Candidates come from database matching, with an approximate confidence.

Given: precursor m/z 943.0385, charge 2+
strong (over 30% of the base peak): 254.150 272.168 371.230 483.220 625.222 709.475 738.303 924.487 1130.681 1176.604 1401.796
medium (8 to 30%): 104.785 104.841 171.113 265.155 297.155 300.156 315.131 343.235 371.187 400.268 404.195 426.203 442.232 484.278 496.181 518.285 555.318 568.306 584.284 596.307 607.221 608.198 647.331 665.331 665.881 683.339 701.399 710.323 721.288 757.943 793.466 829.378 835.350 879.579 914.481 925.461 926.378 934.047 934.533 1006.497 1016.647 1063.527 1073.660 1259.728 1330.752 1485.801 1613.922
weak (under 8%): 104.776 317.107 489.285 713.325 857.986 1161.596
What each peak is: {"272.168": "y2", "400.268": "y3", "709.475": "y6", "879.579": "y8", "1016.647": "y9", "1073.660": "y10", "1130.681": "y11", "1259.728": "y12", "1330.752": "y13", "665.881": "y13^2", "1401.796": "y14", "701.399": "y14^2", "757.943": "y15^2", "793.466": "y16^2", "857.986": "y17^2", "171.113": "b2", "300.156": "b3", "371.187": "b4", "484.278": "b5", "555.318": "b6", "1006.497": "b11", "1063.527": "b12", "1176.604": "b13", "1485.801": "b16", "1613.922": "b17", "934.533": "p-NH3^2", "315.131": "int. AEGG"}
Candidate: GLEAIAAEGGHGIPVIKPR
Match confidence: 0.99
Mods: none | Elemental formula: C84H141N25O24 | Monoisotopic mass: 1884.0581 Da | Precursor mass error: +2.3 ppm | Intensity explained: 43% | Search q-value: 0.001 | Peptide ends: one end was not made by the enzyme | Order taken from the database: G1-L2, P14-I16, P18-R19

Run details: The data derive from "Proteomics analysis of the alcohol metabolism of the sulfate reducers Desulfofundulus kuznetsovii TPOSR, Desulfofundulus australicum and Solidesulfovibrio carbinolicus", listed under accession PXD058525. Digested with trypsin. Run on Orbitrap Exploris 480, fragmented with HCD.